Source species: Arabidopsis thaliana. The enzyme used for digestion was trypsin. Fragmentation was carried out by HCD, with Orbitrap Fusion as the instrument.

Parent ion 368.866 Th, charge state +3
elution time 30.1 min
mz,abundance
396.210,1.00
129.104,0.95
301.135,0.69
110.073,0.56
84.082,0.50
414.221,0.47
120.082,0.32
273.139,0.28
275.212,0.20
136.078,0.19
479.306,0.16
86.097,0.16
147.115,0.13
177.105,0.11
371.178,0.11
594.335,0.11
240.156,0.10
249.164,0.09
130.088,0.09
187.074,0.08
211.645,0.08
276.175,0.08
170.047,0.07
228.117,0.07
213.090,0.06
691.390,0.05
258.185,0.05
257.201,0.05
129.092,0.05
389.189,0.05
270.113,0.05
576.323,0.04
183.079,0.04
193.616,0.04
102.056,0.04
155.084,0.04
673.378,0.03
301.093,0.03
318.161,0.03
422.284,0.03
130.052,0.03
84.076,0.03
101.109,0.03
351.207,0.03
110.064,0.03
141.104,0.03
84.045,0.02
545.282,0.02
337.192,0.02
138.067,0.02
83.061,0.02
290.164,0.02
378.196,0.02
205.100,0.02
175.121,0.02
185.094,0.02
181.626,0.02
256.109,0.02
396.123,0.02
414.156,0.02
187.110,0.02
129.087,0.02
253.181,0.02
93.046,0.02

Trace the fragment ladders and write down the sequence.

A neutral mass of 1103.576 Da follows from the precursor at m/z 368.866 with charge 3+.

y series, read from the C-terminus, beginning at water plus a proton (19.018):
y1 147.115: +128.097 = K
y2 275.212: +128.097 = K
y3 422.284: +147.072 = F
y4 479.306: +57.022 = G
y5 594.335: +115.029 = maybe D
y6 691.390: +97.055 = P
What remains between the final y ion and the whole peptide (MH+)? 413.19 = a stretch that the mass alone does not identify

Reading the b ions from the N-terminus, with a proton (1.007) as the start:
b2 301.135: +300.128 = a gap that fits H + Y, or N + W (order open)
b3 414.221: +113.086 = L/I

The steps fix (300.128 Da)LP(115.029 Da)GFKK, where a mass stands for residues that they leave open. Leu and Ile weigh the same, so both are written L.

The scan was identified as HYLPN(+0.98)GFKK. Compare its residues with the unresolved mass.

Gap 300.128 -> HY (300.122)
Gap 115.029 -> N(+0.98) (115.027)
The whole peptide comes to 1103.576 Da, against 1103.576 measured.

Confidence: 99%
Annotation: 396.210 -> b3-H2O, 129.104 -> y1-H2O, 301.135 -> b2, 110.073 -> immonium H, 84.082 -> immonium K-NH3, 414.221 -> b3, 120.082 -> immonium F, 273.139 -> a2, 275.212 -> y2, 136.078 -> immonium Y, 479.306 -> y4, 86.097 -> immonium L/I, 147.115 -> y1, 177.105 -> int. GF-CO, 594.335 -> y5, 240.156 -> y4²⁺, 130.088 -> y1-NH3, 211.645 -> y3²⁺, 276.175 -> int. FK, 213.090 -> int. PN(+0.98), 691.390 -> y6, 258.185 -> y2-NH3, 257.201 -> y2-H2O, 270.113 -> int. PN(+0.98)G, 422.284 -> y3, 101.109 -> immonium K, 545.282 -> int. PN(+0.98)GFK, 205.100 -> int. GF, 185.094 -> int. PN(+0.98)-CO